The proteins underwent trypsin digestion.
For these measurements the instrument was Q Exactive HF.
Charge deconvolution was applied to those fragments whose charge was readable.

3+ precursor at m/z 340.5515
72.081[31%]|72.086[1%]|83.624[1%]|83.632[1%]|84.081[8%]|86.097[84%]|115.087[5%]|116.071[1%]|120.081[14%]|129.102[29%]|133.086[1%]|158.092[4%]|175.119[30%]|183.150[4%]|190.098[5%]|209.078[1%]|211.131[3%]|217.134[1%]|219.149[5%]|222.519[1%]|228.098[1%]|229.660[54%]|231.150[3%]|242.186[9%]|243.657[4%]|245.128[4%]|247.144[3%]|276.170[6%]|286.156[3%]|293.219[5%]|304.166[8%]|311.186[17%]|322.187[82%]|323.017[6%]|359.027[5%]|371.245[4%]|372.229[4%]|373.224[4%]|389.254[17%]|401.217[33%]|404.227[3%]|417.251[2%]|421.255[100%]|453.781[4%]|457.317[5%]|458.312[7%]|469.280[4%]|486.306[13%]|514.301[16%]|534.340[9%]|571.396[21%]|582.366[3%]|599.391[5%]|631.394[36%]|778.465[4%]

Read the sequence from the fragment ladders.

The 3+ precursor ion, m/z 340.5515, has neutral mass 1018.633 Da.

y series, C-terminal end first, starting from the mass of water plus a proton (19.018):
y1 175.119: +156.101 = R
y2 322.187: +147.068 = F
y3 421.255: +99.068 = V
y4 534.340: +113.085 = L/I
y5 631.394: +97.054 = P
y6 778.465: +147.071 = F
Step from the last y ion to MH+: 241.17 = a mass that would fit K + L/I

b-ion series, N-terminus onward, starting at 1.007 (a proton):
b2 242.186: +241.179 = a mass that would fit K + L/I
b3 389.254: +147.068 = F
b4 486.306: +97.052 = P
b5 599.391: +113.085 = L/I
Between the last b ion and the whole peptide (MH+ - H2O): 402.24 = a stretch of undetermined residues

Result: <241.179>FPLVFR, incomplete where a mass is shown. Each L may be isoleucine.

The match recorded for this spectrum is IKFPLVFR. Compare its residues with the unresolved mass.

241.179: IK, 241.179 by calculation
Its calculated mass is 1018.633 Da, and the precursor gives 1018.633.

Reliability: confident, 99%
What each peak is: V immonium at 72.081, K-NH3 immonium at 84.081, L/I immonium at 86.097, F immonium at 120.081, y1-NH3 at 158.092, y1 at 175.119, y3 2+ at 211.131, internal FP-CO at 217.134, internal VF-CO at 219.149, b2 at 242.186, b4 2+ at 243.657, internal FP at 245.128, internal VF at 247.144, internal KF at 276.170, y2 at 322.187, b3-H2O at 371.245, b3-NH3 at 372.229, internal KFP at 373.224, b3 at 389.254, y3-NH3 at 404.227, y3 at 421.255, y7 2+ at 453.781, a4 at 458.312, b4-NH3 at 469.280, b4 at 486.306, y4 at 534.340, a5 at 571.396, b5-NH3 at 582.366, b5 at 599.391, y5 at 631.394, y6 at 778.465